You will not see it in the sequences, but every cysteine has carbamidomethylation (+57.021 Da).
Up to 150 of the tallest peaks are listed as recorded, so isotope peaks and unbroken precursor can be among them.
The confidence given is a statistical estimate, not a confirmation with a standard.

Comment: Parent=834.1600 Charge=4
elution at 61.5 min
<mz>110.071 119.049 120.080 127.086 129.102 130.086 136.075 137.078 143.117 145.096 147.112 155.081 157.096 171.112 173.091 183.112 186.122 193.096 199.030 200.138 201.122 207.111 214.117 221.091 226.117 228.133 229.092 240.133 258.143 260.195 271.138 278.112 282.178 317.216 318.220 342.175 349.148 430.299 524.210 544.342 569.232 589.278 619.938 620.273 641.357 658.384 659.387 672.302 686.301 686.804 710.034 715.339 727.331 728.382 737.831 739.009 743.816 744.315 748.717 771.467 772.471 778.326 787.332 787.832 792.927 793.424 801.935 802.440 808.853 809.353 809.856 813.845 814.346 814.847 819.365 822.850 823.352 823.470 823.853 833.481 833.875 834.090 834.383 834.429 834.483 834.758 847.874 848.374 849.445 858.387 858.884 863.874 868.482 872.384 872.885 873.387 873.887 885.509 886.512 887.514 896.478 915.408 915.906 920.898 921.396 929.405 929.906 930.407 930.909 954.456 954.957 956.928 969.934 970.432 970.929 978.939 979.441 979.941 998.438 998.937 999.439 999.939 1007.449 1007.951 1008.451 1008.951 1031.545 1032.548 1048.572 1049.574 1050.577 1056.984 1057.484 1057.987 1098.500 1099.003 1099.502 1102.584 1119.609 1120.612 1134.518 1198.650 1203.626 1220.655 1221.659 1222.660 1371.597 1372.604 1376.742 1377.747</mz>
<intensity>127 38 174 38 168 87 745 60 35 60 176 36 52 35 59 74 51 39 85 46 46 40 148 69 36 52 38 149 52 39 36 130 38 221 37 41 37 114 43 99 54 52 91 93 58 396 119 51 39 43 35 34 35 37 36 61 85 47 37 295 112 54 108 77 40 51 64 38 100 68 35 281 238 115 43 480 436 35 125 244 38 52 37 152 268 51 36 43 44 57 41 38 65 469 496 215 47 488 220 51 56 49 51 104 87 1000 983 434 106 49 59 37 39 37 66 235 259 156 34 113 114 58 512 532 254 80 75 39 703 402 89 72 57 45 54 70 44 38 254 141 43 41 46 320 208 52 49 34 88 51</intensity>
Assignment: YGYNAGEATHHAVDSAVNVGVTAYNINNIGIK selected as M+1 [high, 90%]
Modified residues: none; Chemical formula: C146H222N42O48; Monoisotopic mass: 3331.6222 Da; Intensity explained: 86%; Cleavages seen: 22 of 31; Source protein: Spartin (SPART, Q8N0X7); Location: 579-610; Protein's organism: Homo sapiens; Order taken from the database: Y1-G2, Y3-A5, G6-T9, H10-V13
Interpreted peaks:
- 110.071: imm(H)
- 129.102: y1-H2O
- 130.086: y1-NH3
- 136.075: imm(Y)
- 137.078: imm(Y) M+1
- 143.117: internal-AV-CO
- 145.096: internal-AT-CO
- 147.112: y1
- 155.081: internal-AT-H2O
- 157.096: internal-VG
- 171.112: internal-AV
- 173.091: internal-AT
- 183.112: internal-VT-H2O
- 186.122: internal-VN-CO
- 193.096: a2
- 200.138: internal-NI-CO
- 201.122: internal-VT
- 214.117: internal-VN
- 221.091: b2
- 228.133: internal-NI
- 229.092: internal-NN
- 240.133: internal-SAV-H2O
- 258.143: internal-SAV
- 260.195: y2
- 271.138: internal-NVG
- 278.112: internal-YN
- 317.216: y3
- 318.220: y3 M+1
- 342.175: internal-NIN
- 349.148: internal-YNA
- 430.299: y4
- 524.210: b10-NH3++
- 544.342: y5
- 569.232: b5
- 619.938: b18+++
- 620.273: b18+++ M+1
- 641.357: y6-NH3
- 658.384: y6
- 659.387: y6 M+1
- 686.301: b13++
- 686.804: b13++ M+1
- 743.816: b14++
- 744.315: b14++ M+1
- 771.467: y7
- 772.471: y7 M+1
- 778.326: b15-H2O++
- 787.332: b15++
- 787.832: b15++ M+1
- 813.845: b16-H2O++
- 814.346: b16-H2O++ M+1
- 814.847: b16-H2O++ M+2
- 822.850: b16++
- 823.352: b16++ M+1
- 823.853: b16++ M+2
- 863.874: b17-NH3++
- 868.482: y8-NH3
- 872.384: b17++
- 872.885: b17++ M+1
- 873.387: b17++ M+2
- 873.887: b17++ M+3
- 885.509: y8
- 886.512: y8 M+1
- 887.514: y8 M+2
- 920.898: b18-NH3++
- 921.396: b18-NH3++ M+1
- 929.405: b18++
- 929.906: b18++ M+1
- 930.407: b18++ M+2
- 930.909: b18++ M+3
- 969.934: b19-H2O++
- 970.432: b19-H2O++ M+1
- 970.929: b19-H2O++ M+2
- 978.939: b19++
- 979.441: b19++ M+1
- 979.941: b19++ M+2
- 998.438: b20-H2O++
- 998.937: b20-NH3++
- 999.439: b20-NH3++ M+1
- 999.939: b20-NH3++ M+2
- 1007.449: b20++
- 1007.951: b20++ M+1
- 1008.451: b20++ M+2
- 1008.951: b20++ M+3
- 1031.545: y9-NH3
- 1032.548: y9-NH3 M+1
- 1048.572: y9
- 1049.574: y9 M+1
- 1050.577: y9 M+2
- 1056.984: b21++
- 1057.484: b21++ M+1
- 1057.987: b21++ M+2
- 1098.500: b22-H2O++
- 1099.003: b22-H2O++ M+1
- 1099.502: b22-H2O++ M+2
- 1102.584: y10-NH3
- 1119.609: y10
- 1120.612: y10 M+1
- 1134.518: b23-NH3++
- 1203.626: y23++
- 1220.655: y11
- 1221.659: y11 M+1
- 1222.660: y11 M+2
- 1371.597: b13
- 1372.604: b13 M+1
- 1376.742: y13
- 1377.747: y13 M+1

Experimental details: organism=Homo sapiens. Sample details: strain: HEK293; material: cells; method: SILAC labelling; fraction: 06. Digestion of the proteins employed trypsin. Spectra were acquired by HCD fragmentation.